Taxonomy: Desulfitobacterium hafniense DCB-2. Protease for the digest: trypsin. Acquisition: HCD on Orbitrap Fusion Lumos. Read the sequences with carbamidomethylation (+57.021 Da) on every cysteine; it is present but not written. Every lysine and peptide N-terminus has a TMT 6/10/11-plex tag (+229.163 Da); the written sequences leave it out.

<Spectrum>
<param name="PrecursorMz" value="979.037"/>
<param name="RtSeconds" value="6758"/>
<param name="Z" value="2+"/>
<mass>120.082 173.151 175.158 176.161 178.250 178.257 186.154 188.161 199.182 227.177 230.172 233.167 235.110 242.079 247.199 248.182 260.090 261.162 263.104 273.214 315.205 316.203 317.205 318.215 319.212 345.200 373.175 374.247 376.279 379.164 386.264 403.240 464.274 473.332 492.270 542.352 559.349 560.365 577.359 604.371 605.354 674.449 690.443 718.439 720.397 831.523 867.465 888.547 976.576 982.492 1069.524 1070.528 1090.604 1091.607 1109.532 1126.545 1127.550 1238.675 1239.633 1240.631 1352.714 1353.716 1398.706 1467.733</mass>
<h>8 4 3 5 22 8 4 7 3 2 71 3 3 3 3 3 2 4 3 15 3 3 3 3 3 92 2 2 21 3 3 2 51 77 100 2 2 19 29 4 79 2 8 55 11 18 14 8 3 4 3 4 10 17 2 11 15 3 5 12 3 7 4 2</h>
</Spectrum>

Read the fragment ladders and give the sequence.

The precursor m/z of 979.037 at charge 2+ translates to a neutral mass of 1956.059 Da.

y series read C-terminus first; origin at water plus a proton (19.018):
y1 376.279: +357.261 = K(+229.16)
y2 473.332: +97.053 = P
y3 560.365: +87.033 = S
y4 720.397: +160.032 = C(+57.02)
y5 867.465: +147.068 = F
y6 982.492: +115.027 = D
y7 1069.524: +87.032 = S
y8 1126.545: +57.021 = G
y9 1239.633: +113.088 = L/I
y10 1352.714: +113.081 = L/I
End of the y ladder to MH+: 604.35 = an unassigned stretch

The b series is read from the N-terminus and starts from a proton (1.007):
b1 345.200: +344.193 = D with the terminal +229.16
b2 492.270: +147.070 = F
b3 605.354: +113.084 = L/I
b4 718.439: +113.085 = L/I
b5 831.523: +113.084 = L/I
b6 888.547: +57.024 = G
b8 1090.604: +202.057 = maybe D + S; order not shown

The peptide matched here is DFILLGSDFCSPK; its mass is calculated as 1956.043 Da. These steps cannot tell L from I.

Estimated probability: 99%
Peaks accounted for:
| m/z | ion |
|---|---|
| 120.08 | Imm-F |
| 199.18 | IL-CO internal |
| 227.18 | IL internal |
| 230.17 | cleaved tag |
| 233.17 | FI-CO internal |
| 235.11 | DF-CO internal |
| 242.08 | GSD-H2O internal |
| 260.09 | GSD internal |
| 261.16 | FI internal |
| 263.10 | DF internal |
| 317.21 | a1 |
| 345.20 | b1 |
| 373.18 | LGSD internal |
| 374.25 | FIL internal |
| 376.28 | y1 |
| 464.27 | a2 |
| 473.33 | y2 |
| 492.27 | b2 |
| 542.35 | y3-H2O |
| 560.37 | y3 |
| 577.36 | a3 |
| 605.35 | b3 |
| 690.44 | a4 |
| 718.44 | b4 |
| 720.40 | y4 |
| 831.52 | b5 |
| 867.47 | y5 |
| 888.55 | b6 |
| 982.49 | y6 |
| 1069.52 | y7 |
| 1090.60 | b8 |
| 1126.55 | y8 |
| 1127.55 | y8 isotope |
| 1239.63 | y9 |
| 1352.71 | y10 |